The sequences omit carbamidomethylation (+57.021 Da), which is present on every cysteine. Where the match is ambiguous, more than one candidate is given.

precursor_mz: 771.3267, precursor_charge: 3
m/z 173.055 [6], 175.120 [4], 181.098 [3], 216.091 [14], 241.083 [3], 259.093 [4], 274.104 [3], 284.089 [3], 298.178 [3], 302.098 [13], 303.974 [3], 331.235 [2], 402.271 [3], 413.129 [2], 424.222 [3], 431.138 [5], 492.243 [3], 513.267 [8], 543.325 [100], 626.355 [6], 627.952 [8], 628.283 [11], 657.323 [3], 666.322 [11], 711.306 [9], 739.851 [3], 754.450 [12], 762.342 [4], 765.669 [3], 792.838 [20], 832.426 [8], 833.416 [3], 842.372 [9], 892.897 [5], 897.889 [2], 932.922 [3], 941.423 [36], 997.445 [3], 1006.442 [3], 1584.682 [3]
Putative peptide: DGEEPTVYSDEEEPKDESTR, firm, 99%
Formula: C94H142N24O44
Theoretical neutral mass: 2310.9612 Da
Matched intensity: 38%
Cleavages seen: 10 of 19
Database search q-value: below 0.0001
Source protein: Membrane-associated progesterone receptor component 1 (PGRMC1, G5E5M5)
Position in protein: 208-227
Taxon: Bos taurus
Residues whose order the peaks leave open: D1-G2, S9-E13, P14-D16, E17-T19
Explained peaks: 173.06 b2; 175.12 y1; 274.10 a3; 284.09 b3-H2O; 298.18 internal PTV; 302.10 b3; 413.13 b4-H2O; 431.14 b4; 492.24 y4; 711.31 y12²⁺; 792.84 y13²⁺; 832.43 y7; 842.37 y14²⁺; 892.90 y15²⁺; 941.42 y16²⁺; 1584.68 y13

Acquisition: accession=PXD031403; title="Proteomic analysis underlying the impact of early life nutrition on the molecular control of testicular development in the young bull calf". This one is from Bos taurus. Recorded for this sample: material: testes parenchyma. Cleaved with trypsin. MS instrument: Q Exactive | fragmentation: HCD.